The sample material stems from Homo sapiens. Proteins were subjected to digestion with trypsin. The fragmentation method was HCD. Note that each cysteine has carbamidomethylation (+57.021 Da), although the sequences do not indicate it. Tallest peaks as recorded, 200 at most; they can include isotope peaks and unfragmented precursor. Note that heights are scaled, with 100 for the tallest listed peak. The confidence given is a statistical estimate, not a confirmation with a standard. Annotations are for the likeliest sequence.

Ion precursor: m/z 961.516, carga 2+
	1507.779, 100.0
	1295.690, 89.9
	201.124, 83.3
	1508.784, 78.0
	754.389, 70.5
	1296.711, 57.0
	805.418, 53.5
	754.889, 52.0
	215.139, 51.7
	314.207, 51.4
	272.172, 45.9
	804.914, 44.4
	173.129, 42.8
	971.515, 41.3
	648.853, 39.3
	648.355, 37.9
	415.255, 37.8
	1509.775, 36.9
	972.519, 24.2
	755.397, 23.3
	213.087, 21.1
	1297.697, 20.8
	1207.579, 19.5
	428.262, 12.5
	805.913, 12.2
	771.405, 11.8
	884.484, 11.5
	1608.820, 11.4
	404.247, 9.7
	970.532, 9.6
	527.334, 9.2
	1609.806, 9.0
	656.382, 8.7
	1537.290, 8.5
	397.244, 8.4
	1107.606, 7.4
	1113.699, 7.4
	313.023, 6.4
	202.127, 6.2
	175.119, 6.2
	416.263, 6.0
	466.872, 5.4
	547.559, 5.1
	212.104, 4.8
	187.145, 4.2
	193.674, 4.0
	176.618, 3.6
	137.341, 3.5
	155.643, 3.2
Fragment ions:
y1 +R	175.119
y2 +P	272.172
y4 +GV	428.262
y5 +V	527.334
y6 +Q(deam)	656.382
y7 +D	771.405
y8 +I	884.484
y9 +S	971.515
y12 +PNL	1295.690
y12 2+	648.355
y14 +PD	1507.779
y14 2+	754.389
y15 +T	1608.820
y15 2+	804.914
b2 +TV	201.124
b3 +I	314.207
b4 +T	415.255
b4-H2O	397.244
a2	173.129
internal-IT-CO	187.145
internal-PN	212.104
internal-PD	213.087
internal-IT	215.139
b2 13C	202.127
y12 2+ 13C	648.853
y14 2+ 13C	754.889
y14 2+ 13C2	755.397
y15 2+ 13C	805.418
y15 2+ 13C2	805.913
y9 13C	972.519
y14 13C	1508.784
y14 13C2	1509.775
Peptide matches:
- TVITPDPNLSIDQ(deam)VGVPR, very high
PTMs: deamidation on Q13 | Molecular formula: C84H140N22O29 | Monoisotopic mass: 1921.0157 Da | Explained intensity: 86% | Cleavages seen: 12 of 17 | Protein: DNA-directed RNA polymerase II subunit RPB1 (POLR2A, P24928) | Location: 365-382 | Organism: Homo sapiens